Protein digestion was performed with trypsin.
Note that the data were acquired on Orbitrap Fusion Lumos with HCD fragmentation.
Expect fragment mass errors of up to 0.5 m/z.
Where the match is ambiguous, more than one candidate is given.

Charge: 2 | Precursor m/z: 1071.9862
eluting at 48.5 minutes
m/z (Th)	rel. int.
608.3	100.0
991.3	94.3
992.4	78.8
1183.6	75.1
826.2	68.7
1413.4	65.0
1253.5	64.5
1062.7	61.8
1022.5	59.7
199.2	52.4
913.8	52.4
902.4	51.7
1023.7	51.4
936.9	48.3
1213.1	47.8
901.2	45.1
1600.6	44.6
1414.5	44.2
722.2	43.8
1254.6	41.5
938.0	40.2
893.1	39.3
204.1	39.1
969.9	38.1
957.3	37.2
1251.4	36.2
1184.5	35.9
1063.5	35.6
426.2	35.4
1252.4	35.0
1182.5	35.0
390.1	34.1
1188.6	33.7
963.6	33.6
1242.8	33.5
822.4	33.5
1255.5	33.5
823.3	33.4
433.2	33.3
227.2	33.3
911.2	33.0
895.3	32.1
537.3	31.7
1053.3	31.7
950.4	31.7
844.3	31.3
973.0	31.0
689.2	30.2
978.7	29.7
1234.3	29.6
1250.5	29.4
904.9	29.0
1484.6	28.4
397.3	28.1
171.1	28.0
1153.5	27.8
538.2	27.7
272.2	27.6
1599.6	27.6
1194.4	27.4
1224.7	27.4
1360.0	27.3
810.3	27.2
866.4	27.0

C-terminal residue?
Residue: lysine (K).

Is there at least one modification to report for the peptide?
Yes (carbamidomethylation on C8 and carbamidomethylation on C10).

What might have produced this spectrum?
1. LISTEDAC[+57.0215]AC[+57.0215]EATLAFQDK (prob. 0.99)

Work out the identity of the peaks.
199.2  a2
227.2  b2
390.1  y3
397.3  b4-H2O
537.3  y4
608.3  y5
822.4  y7
893.1  y8
1022.5  y9
1062.7  precursor-H2O²⁺
1182.5  y10
1250.5  b11
1253.5  y11
1254.6  y11 13C
1413.4  y12
1414.5  y12 13C
1484.6  y13
1599.6  y14

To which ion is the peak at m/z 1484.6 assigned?
The ion at m/z 1484.6 is y13, corresponding to the last 13 residues (ACACEATLAFQDK), charge 1+.

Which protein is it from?
Matrilin-3 (A0A8D1X8N0), residues 467 to 485; it is shared, with other genes numbering 13.